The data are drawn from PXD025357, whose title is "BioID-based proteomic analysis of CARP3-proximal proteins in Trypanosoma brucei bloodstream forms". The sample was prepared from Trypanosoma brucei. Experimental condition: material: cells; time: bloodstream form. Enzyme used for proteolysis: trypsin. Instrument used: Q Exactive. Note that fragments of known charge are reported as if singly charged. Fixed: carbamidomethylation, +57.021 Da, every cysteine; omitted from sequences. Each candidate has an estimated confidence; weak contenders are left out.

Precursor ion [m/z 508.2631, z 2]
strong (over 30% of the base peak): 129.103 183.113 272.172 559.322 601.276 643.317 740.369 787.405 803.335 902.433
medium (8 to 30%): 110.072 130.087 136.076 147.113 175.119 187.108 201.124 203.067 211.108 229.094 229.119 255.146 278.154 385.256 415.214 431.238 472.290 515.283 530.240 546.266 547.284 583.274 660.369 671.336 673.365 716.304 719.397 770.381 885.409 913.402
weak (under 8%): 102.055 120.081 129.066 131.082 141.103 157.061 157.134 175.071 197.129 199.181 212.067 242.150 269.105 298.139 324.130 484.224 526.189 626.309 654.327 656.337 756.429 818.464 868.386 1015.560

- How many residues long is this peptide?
  9 amino acid residues.

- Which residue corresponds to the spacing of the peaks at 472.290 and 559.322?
  gap=87.032; residue=serine (S); residue mass=87.032

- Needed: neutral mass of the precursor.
  1014.512 Da [(m/z − 1.00728) × 2].

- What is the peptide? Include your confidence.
  1. IDNNSSLPR - confident

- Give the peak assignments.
  175.12: y1
201.12: a2
211.11: b2-H2O
229.12: b2
255.15: y2-NH3
272.17: y2
385.26: y3
472.29: y4
559.32: y5
656.34: y6-NH3
673.37: y6
770.38: y7-NH3
787.41: y7
885.41: y8-NH3
902.43: y8

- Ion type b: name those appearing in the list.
  b2.